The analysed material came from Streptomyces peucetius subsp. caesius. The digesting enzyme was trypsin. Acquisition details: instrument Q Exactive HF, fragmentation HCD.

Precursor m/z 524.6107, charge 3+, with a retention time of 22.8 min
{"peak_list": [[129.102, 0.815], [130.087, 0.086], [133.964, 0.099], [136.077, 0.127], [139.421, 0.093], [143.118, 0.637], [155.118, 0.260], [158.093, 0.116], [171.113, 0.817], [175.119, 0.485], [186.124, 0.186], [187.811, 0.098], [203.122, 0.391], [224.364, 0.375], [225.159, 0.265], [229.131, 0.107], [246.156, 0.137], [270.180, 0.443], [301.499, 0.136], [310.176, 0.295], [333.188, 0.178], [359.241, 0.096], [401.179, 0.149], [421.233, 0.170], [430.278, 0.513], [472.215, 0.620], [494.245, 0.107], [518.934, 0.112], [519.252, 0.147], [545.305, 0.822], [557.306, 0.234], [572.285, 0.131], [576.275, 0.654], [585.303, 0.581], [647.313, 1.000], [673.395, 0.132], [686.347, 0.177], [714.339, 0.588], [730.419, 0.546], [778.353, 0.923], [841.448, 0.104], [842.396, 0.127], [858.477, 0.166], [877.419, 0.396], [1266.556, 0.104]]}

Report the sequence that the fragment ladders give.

Given a precursor m/z of 524.6107 and a charge of 3+, the neutral mass equals 1570.810 Da.

y-ion series, C-terminus onward, starting at 19.018 (water plus a proton):
y1 175.119: +156.101 = R
y2 246.156: +71.037 = A
y3 359.241: +113.085 = L/I
y4 430.278: +71.037 = A
y5 545.305: +115.027 = D
y6 673.395: +128.090 = K
y7 730.419: +57.024 = G
y8 858.477: +128.058 = Q
Gap between the last y ion and the whole peptide (MH+): 713.34 = an unassigned stretch

b ions read from the N-terminal end; the starting point is a proton (1.007):
b ion 401.179: +400.172 = an unassigned stretch
b ion 472.215: +71.036 = A
b ion 585.303: +113.088 = L/I
b ion 714.339: +129.036 = E
b ion 842.396: +128.057 = Q

From these steps alone: (400.172 Da)ALEQGKDALAR. L = Leu or Ile.

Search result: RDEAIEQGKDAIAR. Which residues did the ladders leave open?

- RDE: calculated 400.171, observed 400.172
Whole peptide: calculated 1570.806 Da, measured 1570.810.

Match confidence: 99%
Interpreted peaks: y5 (545.305); b4 (472.215); b6 (714.339); b5 (585.303); y7 (730.419); y4 (430.278); y1 (175.119); a5 (557.306); a6 (686.347); y8-NH3++ (421.233); y8 (858.477); b3 (401.179); y2 (246.156); y6 (673.395); b7 (842.396); y1-NH3 (158.093); precursor-NH3+++ (518.934); y2-NH3 (229.131); y8-NH3 (841.448); y3 (359.241)